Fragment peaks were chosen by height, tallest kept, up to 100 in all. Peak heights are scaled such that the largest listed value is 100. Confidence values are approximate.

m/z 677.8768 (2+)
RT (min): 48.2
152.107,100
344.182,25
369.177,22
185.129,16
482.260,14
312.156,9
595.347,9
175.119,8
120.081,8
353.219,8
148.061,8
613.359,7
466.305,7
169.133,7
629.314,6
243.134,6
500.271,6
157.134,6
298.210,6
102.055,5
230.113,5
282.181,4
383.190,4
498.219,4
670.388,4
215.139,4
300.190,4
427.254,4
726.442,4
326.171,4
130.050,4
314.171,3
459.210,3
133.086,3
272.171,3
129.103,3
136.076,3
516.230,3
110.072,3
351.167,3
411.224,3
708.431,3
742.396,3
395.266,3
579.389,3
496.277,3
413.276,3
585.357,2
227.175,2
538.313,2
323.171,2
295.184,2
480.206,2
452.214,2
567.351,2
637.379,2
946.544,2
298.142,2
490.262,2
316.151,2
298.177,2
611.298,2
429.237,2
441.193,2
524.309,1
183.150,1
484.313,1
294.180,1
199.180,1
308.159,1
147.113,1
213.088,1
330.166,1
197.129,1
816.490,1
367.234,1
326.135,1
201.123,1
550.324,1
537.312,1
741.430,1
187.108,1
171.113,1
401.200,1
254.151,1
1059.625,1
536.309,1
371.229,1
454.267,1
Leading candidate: IALESVLLGDK[+68.0262]E
Assignment confidence: very high
Modifications: crotonylation on K11; Elemental formula: C61H103N13O21; Monoisotopic mass: 1353.7391 Da; Error: -0.1 ppm; Explained intensity: 44%; Bond coverage: 9 of 11; Species: Escherichia coli; Observed mass: 1353.739 Da; Order not fixed by the main ion series: I1-A2, S5-V6
Peak annotations:
  102.055 E immonium
  130.050 y1-H2O
  148.061 y1
  157.134 a2
  185.129 b2
  282.181 SVL-H2O internal
  298.142 ESV-H2O internal
  298.210 b3
  300.190 SVL internal
  312.156 LES-H2O internal
  314.171 ALE internal
  316.151 ESV internal
  326.171 y2-H2O
  330.166 LES internal
  344.182 y2
  369.177 GDK[+68.0262] internal
  401.200 ALES internal
  413.276 SVLL internal
  427.254 b4
  429.237 LESV internal
  441.193 y3-H2O
  459.210 y3
  482.260 LGDK[+68.0262] internal
  496.277 b5-H2O
  498.219 y4-H2O
  516.230 y4
  585.357 a6
  595.347 b6-H2O
  611.298 y5-H2O
  613.359 b6
  629.314 y5
  708.431 b7-H2O
  726.442 b7
  742.396 y6

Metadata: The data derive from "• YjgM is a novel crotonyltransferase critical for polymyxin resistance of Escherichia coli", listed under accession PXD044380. Species: Escherichia coli. Proteolysis was carried out with trypsin. Tandem mass spectra were obtained on Q Exactive by means of HCD fragmentation.